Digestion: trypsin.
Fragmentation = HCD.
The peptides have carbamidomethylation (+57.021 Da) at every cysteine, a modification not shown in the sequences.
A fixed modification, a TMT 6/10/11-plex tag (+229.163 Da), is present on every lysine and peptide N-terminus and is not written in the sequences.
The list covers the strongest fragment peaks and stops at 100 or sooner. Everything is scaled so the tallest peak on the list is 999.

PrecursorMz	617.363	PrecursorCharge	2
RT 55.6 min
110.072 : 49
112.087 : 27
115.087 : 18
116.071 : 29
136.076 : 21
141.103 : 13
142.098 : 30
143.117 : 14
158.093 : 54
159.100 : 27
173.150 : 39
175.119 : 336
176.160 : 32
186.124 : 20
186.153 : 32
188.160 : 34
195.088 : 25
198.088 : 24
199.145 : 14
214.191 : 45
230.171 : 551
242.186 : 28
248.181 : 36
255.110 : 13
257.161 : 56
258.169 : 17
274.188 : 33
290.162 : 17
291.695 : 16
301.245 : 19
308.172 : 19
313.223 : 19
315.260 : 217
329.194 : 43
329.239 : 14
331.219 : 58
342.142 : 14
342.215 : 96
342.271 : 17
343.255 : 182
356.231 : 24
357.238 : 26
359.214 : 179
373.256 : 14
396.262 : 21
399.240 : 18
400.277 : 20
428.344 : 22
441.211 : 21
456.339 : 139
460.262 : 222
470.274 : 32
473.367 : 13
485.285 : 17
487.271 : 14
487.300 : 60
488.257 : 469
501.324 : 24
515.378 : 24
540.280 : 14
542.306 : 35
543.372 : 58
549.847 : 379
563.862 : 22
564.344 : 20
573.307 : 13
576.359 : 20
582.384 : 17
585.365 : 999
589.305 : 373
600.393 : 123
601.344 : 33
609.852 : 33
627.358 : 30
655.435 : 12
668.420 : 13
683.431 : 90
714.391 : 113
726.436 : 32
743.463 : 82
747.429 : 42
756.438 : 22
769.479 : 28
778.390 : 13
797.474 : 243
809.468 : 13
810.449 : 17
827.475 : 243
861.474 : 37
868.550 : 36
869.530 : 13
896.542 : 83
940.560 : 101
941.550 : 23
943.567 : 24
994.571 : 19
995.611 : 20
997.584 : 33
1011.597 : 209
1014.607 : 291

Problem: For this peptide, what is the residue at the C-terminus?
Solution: That is arginine (R).

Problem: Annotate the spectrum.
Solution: 112.087: R-NH3 immonium, 158.093: y1-NH3, 175.119: y1, 230.171: tag ion, 257.161: y2-NH3, 274.188: y2, 315.260: a1, 343.255: b1, 356.231: y3-NH3, 373.256: y3, 428.344: a2, 456.339: b2, 470.274: y4-NH3, 487.300: y4, 515.378: a3, 543.372: b3, 582.384: b4-H2O, 585.365: precursor-CH4SO^2, 600.393: b4, 627.358: y6-CH4SO, 683.431: b5-CH4SO, 714.391: y7-CH4SO, 747.429: b5, 778.390: y7, 797.474: b6-CH4SO, 827.475: y8-CH4SO, 861.474: b6, 896.542: b7-CH4SO, 995.611: b8-CH4SO

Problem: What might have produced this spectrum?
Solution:
- ILSGM(ox)NVVR, near certain, 99%

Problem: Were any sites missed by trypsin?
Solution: None were missed.

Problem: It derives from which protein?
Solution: Peptidyl-prolyl cis-trans isomerase (Dmel\CG2852, Q9W227), residues 157 to 165 (other genes whose proteins hold it: 1).

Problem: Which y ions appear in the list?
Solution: y1, y2, y3, y4 and y7.